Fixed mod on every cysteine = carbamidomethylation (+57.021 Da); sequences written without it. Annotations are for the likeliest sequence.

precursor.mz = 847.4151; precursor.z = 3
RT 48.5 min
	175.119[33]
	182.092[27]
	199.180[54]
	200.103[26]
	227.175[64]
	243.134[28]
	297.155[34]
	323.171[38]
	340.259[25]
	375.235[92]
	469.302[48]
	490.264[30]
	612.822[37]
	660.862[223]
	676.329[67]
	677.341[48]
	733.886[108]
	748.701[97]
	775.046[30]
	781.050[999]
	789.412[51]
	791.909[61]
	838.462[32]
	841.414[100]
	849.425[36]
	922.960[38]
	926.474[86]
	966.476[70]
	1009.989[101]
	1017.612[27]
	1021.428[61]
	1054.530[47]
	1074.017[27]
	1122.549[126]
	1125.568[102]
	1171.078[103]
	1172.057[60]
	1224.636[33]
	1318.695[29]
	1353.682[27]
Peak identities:
m/z 175.119: y1
m/z 182.092: b2-H2O
m/z 200.103: b2
m/z 297.155: b3
m/z 323.171: PPQ internal
m/z 660.862: y13^2
m/z 748.701: y21^3
m/z 781.050: y22^3
m/z 791.909: y15^2
m/z 841.414: parent-H2O^3
m/z 849.425: y16^2
m/z 922.960: y17^2
m/z 966.476: y18^2
m/z 1009.989: y19^2
m/z 1074.017: y20^2
m/z 1122.549: y21^2
m/z 1171.078: y22^2
Candidate peptides: {"QAPPQSSFDFDFGPPSRPAPAPAR": 0.90}
Mods: none
Theoretical neutral mass: 2539.2244 Da
Intensity explained: 64%
Bonds covered: 10 of 23
Residues the ladder does not order: Q1-A2, F10-D11, F12-A23
Likely also present: LILEVAQHLGENTVR/2 at m/z 846.47, with b2 227.175, b3 340.259, y3 375.235, b4 469.302, b9 1017.612

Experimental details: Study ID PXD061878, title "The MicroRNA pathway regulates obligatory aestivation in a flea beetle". The biological material was derived from Psylliodes chrysocephalus. The study asks whether the microRNA pathway regulates obligatory summer dormancy (aestivation) in the cabbage stem flea beetle. Female adults fed dsRNA against Dicer-1 and Drosha, or control dsRNA against GFP, were sampled before aestivation (5 days) and during aestivation (15 days), with controls also at 30 days. Whole-body proteomes were compared by label-free quantification. Experimental condition: material: whole body, adult females (pool of 4). Protease for the digest: trypsin. The instrument in this experiment was Q Exactive; ions were fragmented by HCD.